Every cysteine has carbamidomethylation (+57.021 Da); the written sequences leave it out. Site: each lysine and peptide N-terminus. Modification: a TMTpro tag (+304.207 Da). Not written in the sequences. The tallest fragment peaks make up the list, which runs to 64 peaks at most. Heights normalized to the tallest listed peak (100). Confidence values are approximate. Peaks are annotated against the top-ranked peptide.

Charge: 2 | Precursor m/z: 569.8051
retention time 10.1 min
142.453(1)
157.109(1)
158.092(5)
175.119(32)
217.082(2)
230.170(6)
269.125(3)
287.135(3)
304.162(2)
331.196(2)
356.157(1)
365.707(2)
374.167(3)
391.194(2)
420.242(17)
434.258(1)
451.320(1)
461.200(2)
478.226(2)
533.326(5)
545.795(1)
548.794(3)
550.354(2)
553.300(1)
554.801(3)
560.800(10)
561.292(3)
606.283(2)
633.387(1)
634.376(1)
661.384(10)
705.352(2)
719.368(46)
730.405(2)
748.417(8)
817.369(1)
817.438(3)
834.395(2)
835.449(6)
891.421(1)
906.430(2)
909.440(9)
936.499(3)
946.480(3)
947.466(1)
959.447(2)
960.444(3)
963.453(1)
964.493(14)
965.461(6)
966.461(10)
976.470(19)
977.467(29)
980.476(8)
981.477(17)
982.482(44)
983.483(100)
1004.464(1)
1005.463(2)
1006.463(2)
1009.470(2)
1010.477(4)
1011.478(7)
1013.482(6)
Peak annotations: 175.12 = y1 +R | 304.16 = y2 +E | 391.19 = y3 +S | 478.23 = y4 +S | 606.28 = y5 +Q | 719.37 = y6 +L | 420.24 = b1 +D | 533.33 = b2 +L | 661.38 = b3 +Q | 748.42 = b4 +S | 835.45 = b5 +S | 964.49 = b6 +E | 157.11 = y1-H2O | 158.09 = y1-NH3 | 287.14 = y2-NH3 | 374.17 = y3-NH3 | 461.20 = y4-NH3 | 730.41 = b4-H2O | 817.44 = b5-H2O | 946.48 = b6-H2O | 947.47 = b6-NH3 | 633.39 = a3 | 936.50 = a6 | 560.80 = precursor-H2O 2+ | 561.29 = precursor-NH3 2+
Suggested sequence: DLQSSER
Chance of being right: 0.99
Mods: only the fixed ones
Formula: C40[13C]7H80N12[15N]2O18
Calculated mass: 1137.5951 Da
Intensity explained: 38%
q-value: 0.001
From protein: Serine/arginine repetitive matrix protein 2 (Srrm2, Q8BTI8)
Position in protein: 2663-2669

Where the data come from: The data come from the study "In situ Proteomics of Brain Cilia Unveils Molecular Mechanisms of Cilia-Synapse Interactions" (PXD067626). The biological material was derived from Mus musculus. Experimental condition: extract: streptavidin-enriched biotinylated proteins; fraction: fraction 1. The protease here was trypsin. The peptide ions were fragmented by HCD.